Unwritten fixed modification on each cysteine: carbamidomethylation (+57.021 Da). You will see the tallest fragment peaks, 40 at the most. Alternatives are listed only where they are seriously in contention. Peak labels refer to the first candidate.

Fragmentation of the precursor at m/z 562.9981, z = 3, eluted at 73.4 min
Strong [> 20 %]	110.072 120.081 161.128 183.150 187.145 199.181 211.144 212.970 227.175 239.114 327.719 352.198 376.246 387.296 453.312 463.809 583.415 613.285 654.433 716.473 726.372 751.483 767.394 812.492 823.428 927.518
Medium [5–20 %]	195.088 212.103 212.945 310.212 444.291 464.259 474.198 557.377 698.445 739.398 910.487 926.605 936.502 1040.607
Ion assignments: y7++ 376.246 | y6 654.433 | y7 751.483 | b7 726.372 | b6 613.285 | a2 183.150 | b2 211.144 | y6++ 327.719 | b8 823.428 | int(PIV) 310.212 | y5 557.377 | b9 936.502 | y4 444.291
Sequence: LPSGEEIPLPPIVLGR 0.99
Elemental formula: C78H131N19O22; Calculated mass: 1685.9716 Da; Precursor mass error: +0.5 ppm; Matched intensity: 38%; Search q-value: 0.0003; Protein: Cytosolic non-specific dipeptidase isoform X1 (cndp2, A0AC58HXJ6); Taxon: Danio rerio; Neutral mass: 1685.972 Da; Residues the ladder does not order: L1-P2, S3-E6, V13-R16

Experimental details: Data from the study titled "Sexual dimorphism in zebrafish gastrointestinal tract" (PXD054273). Species: Danio rerio. GI tract homogenized in 1% SDS with sonication; proteins run ~2 cm into 12% SDS-PAGE, in-gel reduction, alkylation and trypsin digestion; peptides extracted with formic acid/acetonitrile; label-free LC-MS/MS on Q Exactive HF. Conditions of this sample: material: gastrointestinal tract. Peptides were produced with trypsin as the protease. Instrument: Q Exactive HF; fragmentation: HCD.